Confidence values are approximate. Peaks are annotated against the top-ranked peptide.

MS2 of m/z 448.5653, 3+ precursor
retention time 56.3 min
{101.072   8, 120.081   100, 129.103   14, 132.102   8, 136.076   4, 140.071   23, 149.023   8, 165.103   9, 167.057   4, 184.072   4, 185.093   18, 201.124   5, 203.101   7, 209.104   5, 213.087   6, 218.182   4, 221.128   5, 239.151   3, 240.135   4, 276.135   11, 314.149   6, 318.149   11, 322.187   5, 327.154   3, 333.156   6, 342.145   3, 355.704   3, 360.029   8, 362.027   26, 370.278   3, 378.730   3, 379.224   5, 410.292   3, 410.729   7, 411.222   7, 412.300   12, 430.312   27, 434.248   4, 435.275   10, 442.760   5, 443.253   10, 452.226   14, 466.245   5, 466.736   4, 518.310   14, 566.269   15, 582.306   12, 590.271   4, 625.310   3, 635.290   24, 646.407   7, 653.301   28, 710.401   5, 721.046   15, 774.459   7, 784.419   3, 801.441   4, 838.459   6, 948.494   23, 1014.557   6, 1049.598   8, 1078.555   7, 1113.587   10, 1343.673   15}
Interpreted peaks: Q immonium (101.072) | F immonium (120.081) | a_2 (203.101) | b_2-18 (213.087) | y_2 (322.187) | y_5^2 (355.704) | y_6-17^2 (411.222) | y_3 (435.275) | y_4-64 (518.310) | y_4 (582.306) | y_5-64 (646.407) | y_5 (710.401) | y_6-64 (774.459) | y_6 (838.459) | y_8 (1113.587) | precursor (1343.673)
Rank 1: ETFQQKM[Oxidation]LRF (99%)
Modified residues: oxidation on M7 | Molecular formula: C60H94N16O17S | Monoisotopic mass: 1342.6704 Da | Bond coverage: 6 of 9 | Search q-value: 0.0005 | Protein: Telomeric repeat-binding factor 2 (TERF2, Q15554) | Location: 257-266 | Protein's organism: Homo sapiens | Observed mass: 1342.674 Da | Order taken from the database: E1-T2, F3-Q4, R9-F10

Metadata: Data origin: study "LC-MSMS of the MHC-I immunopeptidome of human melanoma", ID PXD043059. Organism: Homo sapiens. Conditions of this sample: extract: MHC class I immunoprecipitated peptides. Sample preparation did not include digestion with a protease. What were the spectra measured on? orbitrap.